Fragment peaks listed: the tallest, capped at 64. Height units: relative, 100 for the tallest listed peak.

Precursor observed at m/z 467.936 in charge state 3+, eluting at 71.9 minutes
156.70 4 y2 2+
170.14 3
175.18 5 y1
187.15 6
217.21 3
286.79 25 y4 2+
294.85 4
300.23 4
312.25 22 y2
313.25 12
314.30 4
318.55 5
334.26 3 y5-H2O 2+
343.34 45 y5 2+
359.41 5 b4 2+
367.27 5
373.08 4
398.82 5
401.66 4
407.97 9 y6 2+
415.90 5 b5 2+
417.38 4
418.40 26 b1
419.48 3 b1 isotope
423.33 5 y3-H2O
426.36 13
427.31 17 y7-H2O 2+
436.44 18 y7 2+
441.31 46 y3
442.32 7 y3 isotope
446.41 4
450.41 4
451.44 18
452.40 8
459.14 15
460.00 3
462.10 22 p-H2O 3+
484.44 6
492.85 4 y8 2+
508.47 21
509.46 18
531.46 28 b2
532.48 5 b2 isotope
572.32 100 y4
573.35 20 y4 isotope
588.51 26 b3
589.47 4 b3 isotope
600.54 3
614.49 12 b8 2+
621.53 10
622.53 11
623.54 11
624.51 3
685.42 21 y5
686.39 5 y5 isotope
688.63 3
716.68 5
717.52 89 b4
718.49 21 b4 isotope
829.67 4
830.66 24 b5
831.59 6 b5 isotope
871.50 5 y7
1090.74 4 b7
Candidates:
1) (tmtpro)-LLGEIMEHR (confidence 0.99)
Modifications: a TMTpro tag on the N-terminus
Monoisotopic mass: 1400.7771 Da
Share of listed intensity explained: 74%
Bonds covered: 8 of 8
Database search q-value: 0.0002
Source protein: Structural maintenance of chromosomes protein 6 (SMC6, Q96SB8)
Location: 918-926
Taxon: Homo sapiens
Measured neutral mass: 1400.786 Da
Order taken from the database: none

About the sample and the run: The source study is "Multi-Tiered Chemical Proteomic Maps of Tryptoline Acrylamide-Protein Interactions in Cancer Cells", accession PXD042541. Source organism: Homo sapiens. Sample conditions: strain: Ramos; material: cells. Digested with trypsin. The data were collected using CID fragmentation. MS2 resolution: low (0.5 m/z tolerance).